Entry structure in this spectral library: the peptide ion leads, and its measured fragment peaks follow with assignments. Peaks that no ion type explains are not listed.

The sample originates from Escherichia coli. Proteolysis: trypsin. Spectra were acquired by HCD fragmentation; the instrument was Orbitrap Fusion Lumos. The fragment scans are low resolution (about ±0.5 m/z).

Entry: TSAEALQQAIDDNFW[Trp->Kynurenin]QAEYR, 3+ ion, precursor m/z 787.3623
120.13 [748] F immonium
136.13 [565] Y immonium
171.13 [422] b2-18
175.15 [1000] y1
242.15 [556] b3-18
338.19 [848] y2
442.21 [384] b5-18
460.21 [388] b5
467.16 [332] y3
538.25 [623] y4
573.27 [417] b6
649.31 [295] y5-17
666.28 [625] y5
667.34 [352] y5 13C
701.45 [291] b7
757.43 [639] y12-18^2
839.37 [284] y6-17 or b15-18^2
856.40 [666] y6
857.41 [355] y6 13C
1003.48 [467] y7
1004.55 [310] y7 13C
1093.57 [579] b19^2
Certainty: 90%